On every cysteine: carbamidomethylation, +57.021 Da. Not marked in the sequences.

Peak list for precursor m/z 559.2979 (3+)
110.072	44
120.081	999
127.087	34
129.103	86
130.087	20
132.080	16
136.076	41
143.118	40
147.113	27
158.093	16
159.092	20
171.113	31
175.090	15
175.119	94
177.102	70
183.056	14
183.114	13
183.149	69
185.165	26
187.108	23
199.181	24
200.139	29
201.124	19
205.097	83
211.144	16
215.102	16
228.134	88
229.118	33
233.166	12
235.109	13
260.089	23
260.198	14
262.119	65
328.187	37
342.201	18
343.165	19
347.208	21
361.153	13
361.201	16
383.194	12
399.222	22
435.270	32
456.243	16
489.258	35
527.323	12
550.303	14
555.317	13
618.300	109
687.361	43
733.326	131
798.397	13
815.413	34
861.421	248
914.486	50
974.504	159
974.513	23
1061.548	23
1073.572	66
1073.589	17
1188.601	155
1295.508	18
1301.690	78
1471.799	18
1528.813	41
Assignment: FGGLLDVIKDEQWR
P(correct): 50%
Other possibilities: FGGLLDVLKDEQWR (confidence 50%)
Precursor neutral mass: 1674.872 Da
Matched peaks, assuming the first: 175.12 = y1, 361.20 = y2, 489.26 = y3, 618.30 = y4, 733.33 = y5, 861.42 = y6, 974.50 = y7, 1073.57 = y8, 1188.60 = y9, 1301.69 = y10, 1471.80 = y12, 1528.81 = y13, 205.10 = b2, 262.12 = b3, 158.09 = y1-17, 177.10 = a2, 143.12 = int GL-28, 171.11 = int GL, 187.11 = int DV-28, 201.12 = int LD-28, 215.10 = int DV, 228.13 = int GGL, 229.12 = int LD, 328.19 = int LDV, 342.20 = int LLD, 399.22 = int GLLD, 120.08 = F immonium, 159.09 = W immonium

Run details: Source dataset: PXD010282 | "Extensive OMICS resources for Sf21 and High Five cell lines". The study covers Spodoptera frugiperda and Trichoplusia ni. The sample: strain: Sf21; material: cells; extract: tryptic peptides, high pH reversed-phase prefractionated; method: MaxQuant Andromeda peak list, HCD FTMS. Protease used: trypsin. Processing: isotope clusters collapsed and converted to charge 1; other peaks left as measured.